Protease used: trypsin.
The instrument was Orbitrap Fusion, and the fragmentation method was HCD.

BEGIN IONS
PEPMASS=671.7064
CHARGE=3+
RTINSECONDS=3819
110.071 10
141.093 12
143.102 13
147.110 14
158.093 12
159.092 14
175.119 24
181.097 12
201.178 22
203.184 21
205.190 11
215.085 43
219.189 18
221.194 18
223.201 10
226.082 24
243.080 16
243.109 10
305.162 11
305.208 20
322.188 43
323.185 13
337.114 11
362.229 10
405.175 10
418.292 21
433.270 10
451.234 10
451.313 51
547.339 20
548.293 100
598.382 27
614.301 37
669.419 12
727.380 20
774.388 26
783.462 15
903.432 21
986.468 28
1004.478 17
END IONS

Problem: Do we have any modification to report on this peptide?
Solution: Yes. On the peptide: an iTRAQ 8-plex tag on the N-terminus and an iTRAQ 8-plex tag on K13.

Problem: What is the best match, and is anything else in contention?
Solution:
* [+304.2054]-GADPEETILNAFK[+304.2054], probability 99%

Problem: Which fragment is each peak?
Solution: 548.293 b_3; 451.313 y_1; 986.468 b_7-18; 598.382 y_2; 774.388 b_5; 903.432 b_6; 305.208 whole tag; 1004.478 b_7; 783.462 y_4; 669.419 y_3; 362.229 b_1; 433.270 b_2

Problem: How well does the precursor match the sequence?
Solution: The theoretical m/z is 671.7086, which gives an error of -3.3 ppm.

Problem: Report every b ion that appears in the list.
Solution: b1, b2, b3, b5, b6 and b7.

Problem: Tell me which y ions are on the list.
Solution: y1, y2, y3 and y4.

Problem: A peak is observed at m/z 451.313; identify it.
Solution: That peak, m/z 451.313, is y_1: the last residue (K), charge 1+.